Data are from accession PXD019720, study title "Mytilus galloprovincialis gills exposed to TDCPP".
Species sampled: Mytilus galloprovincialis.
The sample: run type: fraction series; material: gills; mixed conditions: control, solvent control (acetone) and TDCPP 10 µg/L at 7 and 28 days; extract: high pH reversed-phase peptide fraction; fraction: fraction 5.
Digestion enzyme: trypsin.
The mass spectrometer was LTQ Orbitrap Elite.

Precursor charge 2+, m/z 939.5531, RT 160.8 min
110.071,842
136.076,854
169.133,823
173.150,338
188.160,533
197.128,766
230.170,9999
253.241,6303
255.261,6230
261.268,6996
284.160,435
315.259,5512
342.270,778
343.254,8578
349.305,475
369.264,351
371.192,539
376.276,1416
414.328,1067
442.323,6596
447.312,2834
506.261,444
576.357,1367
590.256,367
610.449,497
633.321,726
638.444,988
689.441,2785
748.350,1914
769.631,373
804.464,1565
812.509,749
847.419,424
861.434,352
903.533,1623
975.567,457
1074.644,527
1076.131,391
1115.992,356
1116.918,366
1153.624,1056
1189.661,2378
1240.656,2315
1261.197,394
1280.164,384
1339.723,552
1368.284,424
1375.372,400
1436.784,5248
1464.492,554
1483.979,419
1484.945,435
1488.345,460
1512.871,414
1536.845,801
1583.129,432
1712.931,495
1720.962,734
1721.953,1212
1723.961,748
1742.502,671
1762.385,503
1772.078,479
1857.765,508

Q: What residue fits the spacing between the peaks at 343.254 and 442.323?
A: The residue matching the gap of 99.069 is valine (V), residue mass 99.068.

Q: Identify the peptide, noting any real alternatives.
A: [+229.1629]-IVPVSSYVDIEAK[+229.1629] - 0.99

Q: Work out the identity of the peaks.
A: {"y1+": 376.276, "y2+": 447.312, "y3+": 576.357, "y4+": 689.441, "y5+": 804.464, "y6+": 903.533, "y8+": 1153.624, "y9+": 1240.656, "y10+": 1339.723, "y11+": 1436.784, "b1+": 343.254, "b2+": 442.323, "b4+": 638.444, "b6+": 812.509, "b7+": 975.567, "b8+": 1074.644, "b9+": 1189.661, "a1+": 315.259, "a2+": 414.328, "a4+": 610.449, "internal VP-CO": 169.133, "internal VP": 197.128, "internal PVS": 284.160, "internal PVSS": 371.192, "internal PVSSYV": 633.321, "imm Y": 136.076, "tag ion": 230.170}

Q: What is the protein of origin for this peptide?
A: Kinesin-like protein 6 (MGAL_10B076304, A0A8B6FW02), residues 169 to 181.

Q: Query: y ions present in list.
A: y1, y2, y3, y4, y5, y6, y8, y9, y10 and y11.

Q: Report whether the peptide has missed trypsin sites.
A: It has none.